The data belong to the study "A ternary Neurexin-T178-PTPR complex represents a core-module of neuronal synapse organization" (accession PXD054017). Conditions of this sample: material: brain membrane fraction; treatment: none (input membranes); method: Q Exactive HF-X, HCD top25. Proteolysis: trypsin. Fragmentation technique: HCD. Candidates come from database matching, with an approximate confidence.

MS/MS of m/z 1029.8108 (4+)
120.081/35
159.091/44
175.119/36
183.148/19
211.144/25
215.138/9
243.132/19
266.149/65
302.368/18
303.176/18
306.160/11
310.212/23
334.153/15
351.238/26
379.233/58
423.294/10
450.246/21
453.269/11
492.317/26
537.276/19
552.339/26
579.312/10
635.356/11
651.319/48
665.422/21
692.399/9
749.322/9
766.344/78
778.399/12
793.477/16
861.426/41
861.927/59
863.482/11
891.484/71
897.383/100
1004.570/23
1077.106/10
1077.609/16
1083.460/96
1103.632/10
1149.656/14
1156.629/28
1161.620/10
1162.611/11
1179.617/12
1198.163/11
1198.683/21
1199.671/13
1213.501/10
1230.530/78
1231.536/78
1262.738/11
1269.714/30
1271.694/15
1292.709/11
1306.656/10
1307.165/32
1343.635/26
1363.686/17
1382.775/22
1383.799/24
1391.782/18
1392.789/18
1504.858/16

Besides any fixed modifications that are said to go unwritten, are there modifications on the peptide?
Yep: carbamidomethylation on C16.

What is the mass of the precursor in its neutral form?
4115.214 Da, where the mass equals 4 times (m/z − 1.00728).

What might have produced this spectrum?
LEPIVLQNGQSLVLPC[+57.0215]RPPIGLPPAIIFWMDNSFQR
Match probability: 0.90

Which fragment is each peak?
120.081 is F immonium, 159.091 is W immonium, 175.119 is y1+, 183.148 is int. PI-CO, 211.144 is int. PI, 215.138 is a2+, 243.132 is b2+, 266.149 is int. PPA, 303.176 is y2+, 306.160 is int. FW-CO, 310.212 is int. PIV, 334.153 is int. FW, 379.233 is int. LPPA, 423.294 is int. PIVL, 450.246 is y3+, 453.269 is b4+, 492.317 is int. PPAII, 537.276 is y4+, 552.339 is b5+, 651.319 is y5+, 665.422 is b6+, 749.322 is y6-NH3+, 766.344 is y6+, 793.477 is b7+, 861.426 is y14++, 861.927 is y14++ isotope, 897.383 is y7+, 1083.460 is y8+, 1161.620 is b11-H2O+, 1162.611 is b11-NH3+, 1179.617 is b11+, 1198.163 is b22++, 1198.683 is b22++ isotope, 1213.501 is y9-NH3+, 1230.530 is y9+, 1231.536 is y9+ isotope, 1292.709 is b12+, 1306.656 is y22++, 1343.635 is y10+, 1391.782 is b13+, 1392.789 is b13+ isotope, 1504.858 is b14+

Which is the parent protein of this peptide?
Neuronal cell adhesion molecule (Nrcam, Q810U4, Mus musculus), residues 146 to 181.

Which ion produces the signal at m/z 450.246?
Peak m/z 450.246 -> y3+: the last 3 residues (FQR), charge 1+.

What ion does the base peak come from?
What appears at m/z 897.383 is y7+, namely the last 7 residues (MDNSFQR), charge 1+.

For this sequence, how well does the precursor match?
Theoretical m/z 1029.8036; mass error +7.0 ppm.